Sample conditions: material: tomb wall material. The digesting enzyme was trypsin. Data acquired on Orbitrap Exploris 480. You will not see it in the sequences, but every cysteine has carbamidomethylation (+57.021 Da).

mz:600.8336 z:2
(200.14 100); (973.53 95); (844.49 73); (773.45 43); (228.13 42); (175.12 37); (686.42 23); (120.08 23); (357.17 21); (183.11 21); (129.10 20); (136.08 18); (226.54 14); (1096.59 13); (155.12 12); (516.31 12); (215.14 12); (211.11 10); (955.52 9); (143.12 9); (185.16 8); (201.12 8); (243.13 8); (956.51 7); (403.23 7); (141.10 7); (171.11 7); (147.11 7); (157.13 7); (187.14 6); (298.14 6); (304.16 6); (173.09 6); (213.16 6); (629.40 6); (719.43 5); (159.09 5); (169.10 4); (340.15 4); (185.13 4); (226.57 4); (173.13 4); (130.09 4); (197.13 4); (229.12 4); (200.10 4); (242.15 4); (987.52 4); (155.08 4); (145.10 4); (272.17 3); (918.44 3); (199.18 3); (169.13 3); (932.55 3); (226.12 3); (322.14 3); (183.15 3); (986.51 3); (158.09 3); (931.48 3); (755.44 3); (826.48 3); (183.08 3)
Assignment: NLEASGLLVER (confidence 99%)
Mass error: +1.4 ppm | Explained intensity: 69% | Measured neutral mass: 1199.653 Da
Fragment annotation: internal GL-CO (143.12), y1-NH3+ (158.09), internal GL (171.11), y1+ (175.12), internal LV-CO (185.16), a2+ (200.14), internal VE-CO (201.12), b2-NH3+ (211.11), internal LV (213.16), internal LE-CO (215.14), b2+ (228.13), internal VE (229.12), internal LE (243.13), y2+ (304.16), b3-NH3+ (340.15), b3+ (357.17), y3+ (403.23), y4+ (516.31), y5+ (629.40), y6+ (686.42), y7-H2O+ (755.44), y7+ (773.45), y8-H2O+ (826.48), y8+ (844.49), y9-H2O+ (955.52), y9+ (973.53)